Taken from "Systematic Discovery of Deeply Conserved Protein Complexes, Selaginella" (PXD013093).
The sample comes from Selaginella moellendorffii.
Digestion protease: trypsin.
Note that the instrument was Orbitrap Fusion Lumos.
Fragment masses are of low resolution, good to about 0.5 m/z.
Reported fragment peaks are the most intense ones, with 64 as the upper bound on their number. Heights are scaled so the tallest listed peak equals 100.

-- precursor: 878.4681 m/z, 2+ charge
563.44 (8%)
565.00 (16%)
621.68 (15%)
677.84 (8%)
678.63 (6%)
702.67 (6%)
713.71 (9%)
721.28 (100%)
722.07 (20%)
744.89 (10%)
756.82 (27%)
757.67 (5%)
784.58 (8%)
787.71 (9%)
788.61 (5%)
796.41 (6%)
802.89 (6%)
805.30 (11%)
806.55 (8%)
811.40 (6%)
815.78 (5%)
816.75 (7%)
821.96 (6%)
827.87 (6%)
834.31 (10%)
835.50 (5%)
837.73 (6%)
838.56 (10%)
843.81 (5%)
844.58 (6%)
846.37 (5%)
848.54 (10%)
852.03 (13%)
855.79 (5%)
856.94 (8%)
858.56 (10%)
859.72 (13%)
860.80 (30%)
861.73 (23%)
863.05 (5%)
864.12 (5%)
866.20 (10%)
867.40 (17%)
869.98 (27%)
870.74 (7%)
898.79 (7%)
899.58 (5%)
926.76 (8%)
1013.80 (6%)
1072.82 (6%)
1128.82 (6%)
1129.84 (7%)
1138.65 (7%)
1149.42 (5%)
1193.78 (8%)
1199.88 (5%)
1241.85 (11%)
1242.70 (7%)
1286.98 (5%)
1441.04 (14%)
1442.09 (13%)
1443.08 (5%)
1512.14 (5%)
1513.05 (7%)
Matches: {"FPAPGSGEDAQALIAIAK": "almost certain, 99%"}
PTMs: none
Elemental formula: C79H126N20O25
Theoretical neutral mass: 1754.9203 Da
Precursor mass error: +0.8 ppm
Order not fixed by the main ion series: P4-G5, G7-E8, Q11-A12, I14-K18
Annotated peaks:
827.87 → y8
898.79 → y9
1013.80 → y10
1199.88 → y12
1286.98 → y13
1441.04 → y15
721.28 → y15 2+
1512.14 → y16
756.82 → y16 2+
805.30 → y17 2+
858.56 → b9
1128.82 → b12
1241.85 → b13
1242.70 → b13 13C
1442.09 → y15 13C